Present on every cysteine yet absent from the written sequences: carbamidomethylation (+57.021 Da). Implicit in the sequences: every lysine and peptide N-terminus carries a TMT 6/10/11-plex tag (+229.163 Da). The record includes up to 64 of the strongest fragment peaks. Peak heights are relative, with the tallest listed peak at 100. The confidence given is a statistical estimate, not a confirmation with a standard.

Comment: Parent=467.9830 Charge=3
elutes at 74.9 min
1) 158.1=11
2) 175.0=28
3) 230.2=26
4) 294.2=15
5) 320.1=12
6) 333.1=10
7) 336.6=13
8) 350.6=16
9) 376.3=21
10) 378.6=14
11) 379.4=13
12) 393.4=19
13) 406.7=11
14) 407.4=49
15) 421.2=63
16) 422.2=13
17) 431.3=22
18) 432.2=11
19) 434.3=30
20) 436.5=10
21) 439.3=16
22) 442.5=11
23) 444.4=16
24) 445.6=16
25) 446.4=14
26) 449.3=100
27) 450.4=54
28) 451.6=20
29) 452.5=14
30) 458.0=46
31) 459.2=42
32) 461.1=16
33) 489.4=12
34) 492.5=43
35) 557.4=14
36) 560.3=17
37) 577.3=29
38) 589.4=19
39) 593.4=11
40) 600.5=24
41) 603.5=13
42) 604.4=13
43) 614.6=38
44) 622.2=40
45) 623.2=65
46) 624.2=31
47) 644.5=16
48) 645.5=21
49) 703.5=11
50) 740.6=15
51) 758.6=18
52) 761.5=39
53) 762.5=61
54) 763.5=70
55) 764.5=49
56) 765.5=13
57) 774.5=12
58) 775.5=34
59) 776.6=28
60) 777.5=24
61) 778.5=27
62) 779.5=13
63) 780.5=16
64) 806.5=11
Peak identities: 158.1 is y1-NH3, 175.0 is y1, 294.2 is b1^2, 407.4 is b3^2, 492.5 is b5^2, 589.4 is y5, 614.6 is b7^2
Matches:
1) KLILGPFR (0.90)
Modifications: only the fixed ones
Elemental formula: C62[13C]8H118N14[15N]2O13
Theoretical neutral mass: 1400.9273 Da
Share of listed intensity explained: 13%
Organism: Synechococcus elongatus
Residues whose order the peaks leave open: L4-G5, P6-F7

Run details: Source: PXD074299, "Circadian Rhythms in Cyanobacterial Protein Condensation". Organism: Synechococcus elongatus PCC 7942 = FACHB-805. Protein digestion was performed with trypsin. Spectra were recorded on Orbitrap Fusion Lumos using CID fragmentation. Fragments were measured at unit resolution, so match them within 0.5 m/z.